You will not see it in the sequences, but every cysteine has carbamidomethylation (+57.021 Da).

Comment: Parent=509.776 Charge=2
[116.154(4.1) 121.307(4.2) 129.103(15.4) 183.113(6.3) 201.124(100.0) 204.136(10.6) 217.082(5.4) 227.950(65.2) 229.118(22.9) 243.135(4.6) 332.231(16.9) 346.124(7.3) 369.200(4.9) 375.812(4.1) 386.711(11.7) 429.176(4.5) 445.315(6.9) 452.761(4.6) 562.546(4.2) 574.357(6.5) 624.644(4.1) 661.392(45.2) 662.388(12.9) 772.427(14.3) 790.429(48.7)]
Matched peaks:
| m/z | ion |
|---|---|
| 204.136 | y2 +GK |
| 332.231 | y3 +K |
| 445.315 | y4 +I |
| 574.357 | y5 +E |
| 661.392 | y6 +S |
| 790.429 | y7 +E |
| 229.118 | b2 +DL |
| 129.103 | y1-H2O |
| 772.427 | y7-H2O |
| 386.711 | y7-H2O++ |
| 201.124 | a2 |
| 217.082 | int ES |
| 243.135 | int LE |
| 346.124 | int ESE |
Likeliest peptide: DLESEIKGK (confident, 98%)
Formula: C43H75N11O17 | Bonds covered: 6 of 8 | Precursor neutral mass: 1017.537 Da

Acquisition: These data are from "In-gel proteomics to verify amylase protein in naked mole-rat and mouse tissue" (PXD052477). Species listed for the study: Mus musculus and Heterocephalus glaber. The study asks how naked mole-rat hearts handle glycogen under anoxia and whether amylase protein is present in naked mole-rat and mouse organs. Heart, liver and brain homogenates from both species were separated by SDS-PAGE, and bands in the expected amylase size ranges were excised and analysed by proteomics to verify amylase. Recorded for this sample: extract: in-gel tryptic digest. Proteolysis was carried out with trypsin. The mass spectrometer used was Orbitrap Exploris 480, with HCD as the fragmentation method.